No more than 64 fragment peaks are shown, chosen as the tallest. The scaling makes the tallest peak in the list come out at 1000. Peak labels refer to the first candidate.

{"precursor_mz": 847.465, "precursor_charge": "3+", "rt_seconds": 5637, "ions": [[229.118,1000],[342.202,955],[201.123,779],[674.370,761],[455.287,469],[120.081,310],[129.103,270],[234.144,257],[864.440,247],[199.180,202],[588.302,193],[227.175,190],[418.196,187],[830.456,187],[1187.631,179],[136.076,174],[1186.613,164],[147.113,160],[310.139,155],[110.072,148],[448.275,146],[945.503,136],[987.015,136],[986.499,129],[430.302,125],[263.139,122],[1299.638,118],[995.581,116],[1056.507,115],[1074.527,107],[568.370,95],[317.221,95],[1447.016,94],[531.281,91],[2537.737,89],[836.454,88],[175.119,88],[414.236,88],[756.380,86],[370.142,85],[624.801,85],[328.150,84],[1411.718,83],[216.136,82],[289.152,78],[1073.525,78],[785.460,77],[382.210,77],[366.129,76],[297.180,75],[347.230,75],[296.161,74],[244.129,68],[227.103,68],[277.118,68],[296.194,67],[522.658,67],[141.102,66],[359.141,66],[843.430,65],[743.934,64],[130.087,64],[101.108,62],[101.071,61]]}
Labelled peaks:
147.113 y1
234.144 y2
347.230 y3
448.275 y4
674.370 y6
830.456 y8
945.503 y9
1074.527 y10
1187.631 y11
987.015 y19++
229.118 b2
342.202 b3
455.287 b4
568.370 b5
129.103 y1-H2O
130.087 y1-NH3
216.136 y2-H2O
1056.507 y10-H2O
201.123 a2
199.180 int(LI-CO)
227.103 int(PE)
227.175 int(LI)
244.129 int(DK)
310.139 int(PET-H2O)
328.150 int(PET)
101.108 imm(K)
Proposed sequence: DLILLGATAIEDKLQ[Deamidated]DGVPETISK - medium; else DLILLGATAIEDKLQDGVPETISK at M+1 - very low
Either deamidation, or the instrument picked a heavier isotope.
Organism: Homo sapiens | Neutral mass: 2539.373 Da

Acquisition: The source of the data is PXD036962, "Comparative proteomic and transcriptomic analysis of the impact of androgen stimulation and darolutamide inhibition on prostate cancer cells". The sample derives from Homo sapiens. Recorded for this sample: strain: VCaP; material: prostate cancer cell line. Digest: trypsin. Measured on Q Exactive Plus (HCD).